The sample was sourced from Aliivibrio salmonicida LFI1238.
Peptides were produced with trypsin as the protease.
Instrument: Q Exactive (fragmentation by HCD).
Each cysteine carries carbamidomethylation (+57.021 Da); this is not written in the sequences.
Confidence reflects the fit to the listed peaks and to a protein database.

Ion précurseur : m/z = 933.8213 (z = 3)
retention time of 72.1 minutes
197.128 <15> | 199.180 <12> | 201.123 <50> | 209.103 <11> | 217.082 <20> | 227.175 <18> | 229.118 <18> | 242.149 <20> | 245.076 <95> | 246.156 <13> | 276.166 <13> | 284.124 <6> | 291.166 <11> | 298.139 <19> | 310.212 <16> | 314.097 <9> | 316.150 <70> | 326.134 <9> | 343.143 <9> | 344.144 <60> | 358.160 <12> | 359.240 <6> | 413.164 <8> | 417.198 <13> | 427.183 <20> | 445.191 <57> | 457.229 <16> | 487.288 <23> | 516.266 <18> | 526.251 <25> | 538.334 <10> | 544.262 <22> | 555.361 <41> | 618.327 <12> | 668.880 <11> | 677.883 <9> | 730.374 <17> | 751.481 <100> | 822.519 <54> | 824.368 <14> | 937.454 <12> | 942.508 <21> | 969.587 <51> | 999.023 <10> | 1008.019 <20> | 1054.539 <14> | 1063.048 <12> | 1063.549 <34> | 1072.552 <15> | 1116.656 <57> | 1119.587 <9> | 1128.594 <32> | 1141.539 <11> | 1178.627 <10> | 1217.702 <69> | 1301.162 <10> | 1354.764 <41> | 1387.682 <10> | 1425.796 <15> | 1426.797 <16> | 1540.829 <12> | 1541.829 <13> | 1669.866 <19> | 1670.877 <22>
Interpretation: SIDEVLQMTIEDAHTFFAPVPVIAR (firm, 99%)
Precursor error: +3.8 ppm
Intensity explained: 82%
Bonds covered: 18 of 24
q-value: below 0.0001
Species: Aliivibrio salmonicida
Measured neutral mass: 2798.442 Da
Annotation:
197.128 <15> <int PV> | 199.180 <12> <none> | 201.123 <50> <b2> | 209.103 <11> <int AH> | 217.082 <20> <int DE-28> | 227.175 <18> <none> | 229.118 <18> <int ID> | 242.149 <20> <int LQ> | 245.076 <95> <int DE> | 246.156 <13> <y2> | 276.166 <13> <none> | 284.124 <6> <none> | 291.166 <11> <none> | 298.139 <19> <b3-18> | 310.212 <16> <int PVI> | 314.097 <9> <none> | 316.150 <70> <b3> | 326.134 <9> <int DEV-18> | 343.143 <9> <none> | 344.144 <60> <int DEV> | 358.160 <12> <int IDE> | 359.240 <6> <y3> | 413.164 <8> <none> | 417.198 <13> <a4> | 427.183 <20> <b4-18> | 445.191 <57> <b4> | 457.229 <16> <int IDEV> | 487.288 <23> <none> | 516.266 <18> <a5> | 526.251 <25> <b5-18> | 538.334 <10> <y5-17> | 544.262 <22> <b5> | 555.361 <41> <y5> | 618.327 <12> <none> | 668.880 <11> <y12-18^2+> | 677.883 <9> <y12^2+> | 730.374 <17> <none> | 751.481 <100> <y7> | 822.519 <54> <y8> | 824.368 <14> <none> | 937.454 <12> <none> | 942.508 <21> <y17^2+> | 969.587 <51> <y9> | 999.023 <10> <y18-18^2+> | 1008.019 <20> <y18^2+> | 1054.539 <14> <none> | 1063.048 <12> <y19-18^2+> | 1063.549 <34> <none> | 1072.552 <15> <none> | 1116.656 <57> <y10> | 1119.587 <9> <y20-18^2+> | 1128.594 <32> <y20^2+> | 1141.539 <11> <none> | 1178.627 <10> <none> | 1217.702 <69> <y11> | 1301.162 <10> <none> | 1354.764 <41> <y12> | 1387.682 <10> <none> | 1425.796 <15> <y13> | 1426.797 <16> <y13 isotope> | 1540.829 <12> <y14> | 1541.829 <13> <y14 isotope> | 1669.866 <19> <y15> | 1670.877 <22> <y15 isotope>